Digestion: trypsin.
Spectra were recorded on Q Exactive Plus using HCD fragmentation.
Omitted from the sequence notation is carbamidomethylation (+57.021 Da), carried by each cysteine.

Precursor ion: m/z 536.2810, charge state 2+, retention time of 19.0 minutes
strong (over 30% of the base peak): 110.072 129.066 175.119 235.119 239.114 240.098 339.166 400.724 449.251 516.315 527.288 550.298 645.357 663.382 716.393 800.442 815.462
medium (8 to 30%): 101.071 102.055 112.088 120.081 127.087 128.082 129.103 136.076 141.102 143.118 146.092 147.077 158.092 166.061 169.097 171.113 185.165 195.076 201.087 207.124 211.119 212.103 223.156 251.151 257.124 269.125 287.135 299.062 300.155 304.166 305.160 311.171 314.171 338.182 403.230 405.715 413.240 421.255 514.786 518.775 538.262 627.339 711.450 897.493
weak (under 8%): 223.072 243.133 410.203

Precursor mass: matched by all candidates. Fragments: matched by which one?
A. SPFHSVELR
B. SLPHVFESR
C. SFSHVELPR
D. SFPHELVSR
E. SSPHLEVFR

Option E: SSPHLEVFR.

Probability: 99%
Peaks accounted for:
- y5, 663.382
- y6(2+), 400.724
- y1, 175.119
- y6, 800.442
- y4, 550.298
- imm. H, 110.072
- y7(2+), 449.251
- y7, 897.493
- y1-NH3, 158.092
- a2, 147.077
- y3, 421.255
- y2-NH3, 305.160
- imm. F, 120.081
- imm. E, 102.055
- imm. R-NH3, 112.088